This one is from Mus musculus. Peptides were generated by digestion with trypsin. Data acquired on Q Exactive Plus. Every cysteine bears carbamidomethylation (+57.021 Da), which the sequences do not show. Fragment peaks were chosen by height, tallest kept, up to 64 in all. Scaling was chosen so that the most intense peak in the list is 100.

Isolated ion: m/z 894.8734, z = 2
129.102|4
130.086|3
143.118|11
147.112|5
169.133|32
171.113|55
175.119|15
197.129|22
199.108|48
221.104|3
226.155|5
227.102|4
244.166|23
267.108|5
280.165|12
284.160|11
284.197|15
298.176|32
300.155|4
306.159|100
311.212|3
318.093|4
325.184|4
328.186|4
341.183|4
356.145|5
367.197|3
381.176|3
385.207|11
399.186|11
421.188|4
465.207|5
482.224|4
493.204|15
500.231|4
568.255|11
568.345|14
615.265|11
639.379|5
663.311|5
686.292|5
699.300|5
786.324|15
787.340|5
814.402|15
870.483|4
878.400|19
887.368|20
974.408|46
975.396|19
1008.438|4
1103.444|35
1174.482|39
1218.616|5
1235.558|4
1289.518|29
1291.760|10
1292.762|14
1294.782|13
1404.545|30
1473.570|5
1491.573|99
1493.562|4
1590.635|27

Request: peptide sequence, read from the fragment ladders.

The precursor's neutral mass is 1787.732 Da, given m/z 894.8734 and charge 2+.

From a start of water plus a proton (19.018), the y ions read from the C-terminal end:
y1 175.119: +156.101 = R
y2 306.159: +131.040 = M
y3 421.188: +115.029 = D
y4 568.255: +147.067 = F
y5 699.300: +131.045 = M
y6 786.324: +87.024 = S
y7 887.368: +101.044 = T
y8 974.408: +87.040 = S
y9 1103.444: +129.036 = E
y10 1174.482: +71.038 = A
y11 1289.518: +115.036 = D
y12 1404.545: +115.027 = D
y13 1491.573: +87.028 = S
y14 1590.635: +99.062 = V
The whole peptide (MH+) lies 198.10 above the last y ion, matching a gap consistent with P + T

b series, reading in from the N-terminus, initial value a proton (1.007):
b2 199.108: +198.101 = a gap consistent with P + T
b3 298.176: +99.068 = V
b4 385.207: +87.031 = S
b5 500.231: +115.024 = D
b6 615.265: +115.034 = D
b7 686.292: +71.027 = A

Partial sequence: <gap 198.101>VSDDAESTSMFDMR.

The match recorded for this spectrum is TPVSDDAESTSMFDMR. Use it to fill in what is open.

- TP: calculated 198.100, observed 198.101
Calculated mass 1787.734 Da; observed 1787.732 Da.

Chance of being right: 0.99
Ions assigned:
* 306.16 = y2
* 1491.57 = y13
* 171.11 = a2
* 199.11 = b2
* 974.41 = y8
* 1174.48 = y10
* 1103.44 = y9
* 169.13 = internal PV-CO
* 298.18 = b3
* 1404.55 = y12
* 1289.52 = y11
* 1590.64 = y14
* 197.13 = internal PV
* 887.37 = y7
* 175.12 = y1
* 786.32 = y6
* 280.17 = b3-H2O
* 284.16 = internal PVS
* 385.21 = b4
* 399.19 = internal PVSD
* 615.27 = b6
* 568.26 = y4
* 1473.57 = y13-H2O
* 686.29 = b7
* 699.30 = y5
* 421.19 = y3
* 500.23 = b5
* 482.22 = b5-H2O
* 318.09 = internal SDD
* 367.20 = b4-H2O